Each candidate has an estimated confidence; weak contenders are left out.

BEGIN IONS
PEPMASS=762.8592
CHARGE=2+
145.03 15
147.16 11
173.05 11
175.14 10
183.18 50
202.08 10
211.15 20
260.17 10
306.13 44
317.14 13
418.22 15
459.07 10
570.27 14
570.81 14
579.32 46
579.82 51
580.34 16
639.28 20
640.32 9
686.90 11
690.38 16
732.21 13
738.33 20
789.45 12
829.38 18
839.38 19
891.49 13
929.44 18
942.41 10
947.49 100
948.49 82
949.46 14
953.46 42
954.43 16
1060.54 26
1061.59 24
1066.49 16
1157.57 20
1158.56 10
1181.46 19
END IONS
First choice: AANSDINTVAFDMR
Confidence in the match: 99%
Precursor error: +0.0 ppm
Explained intensity: 27%
Backbone bonds with an ion: 8 of 13
Protein match: Glycoside hydrolase family 42 N-terminal domain-containing protein (Tery_4433, Q10WF4)
Neutral mass: 1523.704 Da
Residues whose order the peaks leave open: A1-S4, A10-D12
Matched peaks: 175.14 [y1]; 306.13 [y2]; 639.28 [y5]; 738.33 [y6]; 839.38 [y7]; 953.46 [y8]; 1066.49 [y9]; 1181.46 [y10]; 459.07 [b5]; 929.44 [a10]; 640.32 [y5 13C]; 954.43 [y8 13C]

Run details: The sample material stems from Trichodesmium erythraeum IMS101. The sample: strain: IMS101. Proteins were proteolysed with trypsin. Mass spectrometer: Orbitrap Fusion. Fragment tolerance: 0.5 m/z.